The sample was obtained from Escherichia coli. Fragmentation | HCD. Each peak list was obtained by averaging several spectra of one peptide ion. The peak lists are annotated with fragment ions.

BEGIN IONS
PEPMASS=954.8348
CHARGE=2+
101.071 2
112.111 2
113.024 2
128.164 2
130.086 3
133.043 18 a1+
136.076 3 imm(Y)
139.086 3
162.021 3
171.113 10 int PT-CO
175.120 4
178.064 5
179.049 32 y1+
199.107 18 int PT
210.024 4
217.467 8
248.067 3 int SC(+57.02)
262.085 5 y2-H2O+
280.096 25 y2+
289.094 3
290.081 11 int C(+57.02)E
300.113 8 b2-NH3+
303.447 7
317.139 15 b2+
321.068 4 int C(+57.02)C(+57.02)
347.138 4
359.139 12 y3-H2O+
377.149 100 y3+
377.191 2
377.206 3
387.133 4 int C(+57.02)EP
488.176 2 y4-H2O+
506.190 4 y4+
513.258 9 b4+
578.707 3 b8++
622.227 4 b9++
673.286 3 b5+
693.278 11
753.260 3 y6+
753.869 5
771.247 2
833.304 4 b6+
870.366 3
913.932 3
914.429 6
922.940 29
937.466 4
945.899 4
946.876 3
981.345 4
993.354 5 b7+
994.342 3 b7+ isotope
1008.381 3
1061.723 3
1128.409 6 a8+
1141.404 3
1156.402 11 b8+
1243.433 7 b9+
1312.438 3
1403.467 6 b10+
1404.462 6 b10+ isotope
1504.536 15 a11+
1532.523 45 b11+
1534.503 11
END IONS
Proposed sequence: C(+57.02)RPVC(+57.02)C(+57.02)C(+57.02)YSC(+57.02)EPTC(+57.02)
Posterior probability: 99%
Runners-up: none in contention
Modified residues: carbamidomethylation on C1, carbamidomethylation on C5, carbamidomethylation on C6, carbamidomethylation on C7, carbamidomethylation on C10 and carbamidomethylation on C14
Calculated monoisotopic mass: 1907.6551 Da
Intensity explained: 72%
Stretches of unproven order: C1-R2, P3-V4